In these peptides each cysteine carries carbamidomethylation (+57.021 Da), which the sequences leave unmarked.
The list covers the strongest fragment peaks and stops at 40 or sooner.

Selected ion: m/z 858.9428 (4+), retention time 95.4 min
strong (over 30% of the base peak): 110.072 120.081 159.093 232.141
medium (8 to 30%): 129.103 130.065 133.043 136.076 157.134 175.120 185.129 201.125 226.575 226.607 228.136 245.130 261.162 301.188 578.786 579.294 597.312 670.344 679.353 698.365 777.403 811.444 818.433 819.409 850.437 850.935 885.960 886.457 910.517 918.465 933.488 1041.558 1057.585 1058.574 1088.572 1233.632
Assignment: KGEDLFVEHTLSLTEALCGFQFVLTHLDGR, strong, 90%
Mods: only the fixed ones; Formula: C154H238N40O47S; Error: +6.9 ppm; Explained intensity: 62%; Backbone bonds with an ion: 11 of 29; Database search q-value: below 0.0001; Neutral mass: 3431.742 Da; Residues whose order the peaks leave open: K1-E8, H9-T10, L11-E15, L17-Q21, H26-D28
Explained peaks: 110.072 imm. H, 120.081 imm. F, 133.043 imm. C(cam), 157.134 internal AL-CO, 175.120 y_1, 185.129 internal AL, 201.125 internal LS, 232.141 y_2, 261.162 internal LF, 578.786 b_10^2+, 579.294 y_5-H2O, 597.312 y_5, 670.344 b_12-NH3^2+, 698.365 y_6, 777.403 b_14-NH3^2+, 811.444 y_7, 850.437 b_15^2+, 850.935 b_15^2+ 13C, 885.960 b_16^2+, 886.457 b_16^2+ 13C, 910.517 y_8, 918.465 b_8, 933.488 b_17-H2O^2+, 1057.585 y_9

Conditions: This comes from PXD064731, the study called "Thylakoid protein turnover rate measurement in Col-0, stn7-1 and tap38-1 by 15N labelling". Material from Arabidopsis thaliana was analysed. Sample details: strain: Col-0; genotype: wild type; treatment: 15N metabolic labelling. Digestion: trypsin. Setup: Orbitrap Exploris 240, HCD.